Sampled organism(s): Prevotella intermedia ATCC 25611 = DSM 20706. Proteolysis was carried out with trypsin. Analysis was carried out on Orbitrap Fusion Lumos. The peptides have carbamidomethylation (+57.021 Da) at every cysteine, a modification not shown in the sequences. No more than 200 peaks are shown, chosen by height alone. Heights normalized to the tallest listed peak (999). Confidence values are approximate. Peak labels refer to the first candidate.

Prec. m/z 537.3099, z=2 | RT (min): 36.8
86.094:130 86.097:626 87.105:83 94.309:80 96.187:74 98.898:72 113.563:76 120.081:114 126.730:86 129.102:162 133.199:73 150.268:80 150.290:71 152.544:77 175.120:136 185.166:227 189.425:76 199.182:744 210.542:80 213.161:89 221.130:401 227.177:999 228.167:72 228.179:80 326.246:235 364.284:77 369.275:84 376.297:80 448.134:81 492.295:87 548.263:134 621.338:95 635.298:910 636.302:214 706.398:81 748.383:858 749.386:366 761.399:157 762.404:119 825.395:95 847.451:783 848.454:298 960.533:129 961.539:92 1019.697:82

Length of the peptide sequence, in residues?
Length: 9 residues.

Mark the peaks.
  86.10 imm(L/I)
  175.12 y_1
  185.17 int(LV-CO)
  199.18 a_2
  213.16 int(LV)
  227.18 b_2
  228.18 b_2+i
  326.25 b_3
  548.26 y_4
  635.30 y_5
  636.30 y_5+i
  748.38 y_6
  749.39 y_6+i
  847.45 y_7
  848.45 y_7+i
  960.53 y_8
  961.54 y_8+i

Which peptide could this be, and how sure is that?
LLVLSVNCR (99%)

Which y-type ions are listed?
y1, y4, y5, y6, y7 and y8.

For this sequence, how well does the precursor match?
The computed m/z is 537.3104; the error is therefore -1.0 ppm.

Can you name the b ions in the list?
b2 and b3.